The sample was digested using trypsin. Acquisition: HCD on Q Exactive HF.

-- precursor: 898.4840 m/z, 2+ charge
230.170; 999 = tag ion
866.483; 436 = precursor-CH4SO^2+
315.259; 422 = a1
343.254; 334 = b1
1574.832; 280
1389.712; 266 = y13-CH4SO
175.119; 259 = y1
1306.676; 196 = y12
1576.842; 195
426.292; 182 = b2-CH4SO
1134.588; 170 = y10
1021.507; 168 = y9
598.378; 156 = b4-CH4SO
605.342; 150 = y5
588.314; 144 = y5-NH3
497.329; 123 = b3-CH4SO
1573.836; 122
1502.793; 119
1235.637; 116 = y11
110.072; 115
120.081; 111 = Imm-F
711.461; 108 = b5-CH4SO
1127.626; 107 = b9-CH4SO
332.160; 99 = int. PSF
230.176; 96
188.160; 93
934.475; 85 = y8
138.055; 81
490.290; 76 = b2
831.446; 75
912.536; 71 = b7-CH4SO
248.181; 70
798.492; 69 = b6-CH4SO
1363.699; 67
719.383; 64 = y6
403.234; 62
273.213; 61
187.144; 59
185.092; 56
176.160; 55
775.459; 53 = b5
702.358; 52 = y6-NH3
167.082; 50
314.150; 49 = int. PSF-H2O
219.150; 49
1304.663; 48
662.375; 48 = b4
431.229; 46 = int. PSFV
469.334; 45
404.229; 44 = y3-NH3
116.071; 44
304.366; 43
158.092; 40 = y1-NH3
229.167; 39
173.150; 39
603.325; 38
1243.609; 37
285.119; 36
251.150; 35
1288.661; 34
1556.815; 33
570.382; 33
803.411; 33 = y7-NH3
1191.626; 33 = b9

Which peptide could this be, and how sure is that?
[TMT6plex]-LM[Oxidation]ATLSNTNPSFVR, probability 99%

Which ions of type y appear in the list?
y1, y5, y6, y8, y9, y10, y11 and y12.

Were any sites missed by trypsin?
Zero.